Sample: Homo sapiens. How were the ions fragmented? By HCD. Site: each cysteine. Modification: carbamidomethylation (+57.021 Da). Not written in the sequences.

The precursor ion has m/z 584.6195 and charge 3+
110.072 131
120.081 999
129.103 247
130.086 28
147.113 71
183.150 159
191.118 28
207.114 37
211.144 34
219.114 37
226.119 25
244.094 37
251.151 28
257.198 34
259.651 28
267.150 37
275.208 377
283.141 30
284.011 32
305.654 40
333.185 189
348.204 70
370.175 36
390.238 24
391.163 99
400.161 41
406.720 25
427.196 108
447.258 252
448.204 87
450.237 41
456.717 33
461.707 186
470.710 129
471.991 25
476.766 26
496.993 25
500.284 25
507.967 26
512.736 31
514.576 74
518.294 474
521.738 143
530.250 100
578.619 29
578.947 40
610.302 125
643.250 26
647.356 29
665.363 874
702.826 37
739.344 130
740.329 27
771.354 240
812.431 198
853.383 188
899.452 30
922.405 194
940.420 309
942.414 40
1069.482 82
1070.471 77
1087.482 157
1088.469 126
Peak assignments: 110.07 imm H, 120.08 imm F, 129.10 y1-H2O, 130.09 y1-NH3, 147.11 y1, 183.15 a2, 191.12 internal FA-CO, 211.14 b2, 219.11 internal FA, 244.09 internal EN, 251.15 internal LH, 257.20 y2-H2O, 259.65 y5^2, 275.21 y2, 305.65 b5^2, 333.19 y6^2, 348.20 b3, 370.18 b6^2, 390.24 y3, 391.16 internal FAGD, 400.16 internal HFD, 406.72 y7^2, 427.20 b7^2, 447.26 y4, 450.24 y8^2, 461.71 b8-H2O^2, 470.71 b8^2, 500.28 y5-H2O, 514.58 y13^3, 518.29 y5, 578.62 precursor-H2O^3, 578.95 precursor-NH3^3, 610.30 b5, 647.36 y6-H2O, 665.36 y6, 702.83 y12^2, 739.34 b6, 771.35 y13^2, 812.43 y7, 853.38 b7, 922.41 b8-H2O, 940.42 b8, 1069.48 b9-H2O, 1087.48 b9
ID: PLHFDENSFFAGDKK
Certainty: almost certain, 99%
Elemental formula: C81H114N20O24
Calculated monoisotopic mass: 1750.8315 Da
Precursor mass error: +3.0 ppm
Share of listed intensity explained: 87%
From protein: ERO1-like protein alpha (ERO1A, Q96HE7)
Protein positions: 355-369
Organism: Homo sapiens